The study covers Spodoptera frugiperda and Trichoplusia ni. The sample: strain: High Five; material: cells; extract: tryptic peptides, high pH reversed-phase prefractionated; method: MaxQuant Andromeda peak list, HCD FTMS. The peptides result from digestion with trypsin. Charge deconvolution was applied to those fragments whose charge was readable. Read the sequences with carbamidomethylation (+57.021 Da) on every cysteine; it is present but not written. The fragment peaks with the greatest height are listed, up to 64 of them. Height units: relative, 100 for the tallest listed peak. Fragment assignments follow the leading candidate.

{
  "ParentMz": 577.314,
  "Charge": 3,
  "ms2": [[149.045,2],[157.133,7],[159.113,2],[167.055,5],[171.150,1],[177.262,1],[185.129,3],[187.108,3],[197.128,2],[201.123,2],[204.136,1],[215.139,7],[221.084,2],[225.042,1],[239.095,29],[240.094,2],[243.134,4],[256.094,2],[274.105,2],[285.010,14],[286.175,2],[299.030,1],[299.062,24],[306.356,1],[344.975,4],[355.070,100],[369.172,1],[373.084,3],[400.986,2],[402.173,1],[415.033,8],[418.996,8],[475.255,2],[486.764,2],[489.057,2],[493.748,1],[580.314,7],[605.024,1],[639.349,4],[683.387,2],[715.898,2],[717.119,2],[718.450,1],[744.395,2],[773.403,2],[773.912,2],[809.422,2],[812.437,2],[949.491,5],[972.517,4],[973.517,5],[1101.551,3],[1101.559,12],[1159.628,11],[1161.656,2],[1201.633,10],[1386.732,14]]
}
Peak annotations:
683.387	y5
812.437	y6
949.491	y7
475.255	y7++
1159.628	y9
580.314	y9++
715.898	y12++
773.403	y13++
185.129	b2
157.133	a2
Candidates:
* LADGTLPLHELFFTR: good
Theoretical neutral mass: 1728.9199 Da
Matched intensity: 12%
Bond coverage: 6 of 14
Protein: DNA polymerase (LOC113500755, A0A7E5W9T5)
Location: 1519-1533
Observed mass: 1728.920 Da
Residues the ladder does not order: L1-A2, G4-L6, P7-L8, L11-R15